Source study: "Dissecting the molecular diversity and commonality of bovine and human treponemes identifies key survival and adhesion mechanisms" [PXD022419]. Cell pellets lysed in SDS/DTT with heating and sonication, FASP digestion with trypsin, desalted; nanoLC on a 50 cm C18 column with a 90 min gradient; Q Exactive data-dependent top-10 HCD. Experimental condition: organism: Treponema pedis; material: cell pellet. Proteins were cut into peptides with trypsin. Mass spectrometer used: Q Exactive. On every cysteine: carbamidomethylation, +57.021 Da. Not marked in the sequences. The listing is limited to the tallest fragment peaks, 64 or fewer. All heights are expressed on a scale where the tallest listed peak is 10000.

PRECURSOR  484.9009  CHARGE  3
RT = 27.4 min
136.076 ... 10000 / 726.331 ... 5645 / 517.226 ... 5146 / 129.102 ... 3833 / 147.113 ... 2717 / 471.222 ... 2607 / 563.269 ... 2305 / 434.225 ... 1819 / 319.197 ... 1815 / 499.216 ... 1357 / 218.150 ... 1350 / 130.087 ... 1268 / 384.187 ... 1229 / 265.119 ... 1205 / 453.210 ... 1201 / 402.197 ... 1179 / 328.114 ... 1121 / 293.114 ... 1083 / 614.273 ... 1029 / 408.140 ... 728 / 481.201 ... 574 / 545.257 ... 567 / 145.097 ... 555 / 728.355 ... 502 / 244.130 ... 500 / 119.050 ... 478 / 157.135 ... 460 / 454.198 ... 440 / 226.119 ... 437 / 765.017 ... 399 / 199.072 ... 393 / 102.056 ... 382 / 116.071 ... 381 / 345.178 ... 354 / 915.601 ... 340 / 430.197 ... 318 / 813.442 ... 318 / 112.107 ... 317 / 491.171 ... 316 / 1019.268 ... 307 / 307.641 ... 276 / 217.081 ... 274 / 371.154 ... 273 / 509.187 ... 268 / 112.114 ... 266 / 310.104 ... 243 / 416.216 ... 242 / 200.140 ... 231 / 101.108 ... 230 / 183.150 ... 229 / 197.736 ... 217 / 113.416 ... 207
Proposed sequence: DKTGDPLYEDTAK
Est. probability: 0.99
Monoisotopic mass: 1451.6780 Da; Error: +2.0 ppm; Share of listed intensity explained: 80%; Bonds covered: 11 of 12; From protein: Filament protein A (cfpA, S6A2D1); Location: 366-378; Observed mass: 1451.681 Da; Order not fixed by the main ion series: D1-K2
Annotation: 101.108 imm(K), 102.056 imm(E), 129.102 y1-H2O, 130.087 y1-NH3, 136.076 imm(Y), 147.113 y1, 199.072 int(DT-H2O), 200.140 y2-H2O, 217.081 int(DT), 218.150 y2, 226.119 b2-H2O, 244.130 b2, 265.119 int(YE-CO), 293.114 int(YE), 307.641 b6^2+, 319.197 y3, 345.178 b3, 371.154 int(TGDP), 384.187 b4-H2O, 402.197 b4, 408.140 int(YED), 416.216 y4-H2O, 434.225 y4, 499.216 b5-H2O, 509.187 int(YEDT), 517.226 b5, 545.257 y5-H2O, 563.269 y5, 614.273 b6, 726.331 y6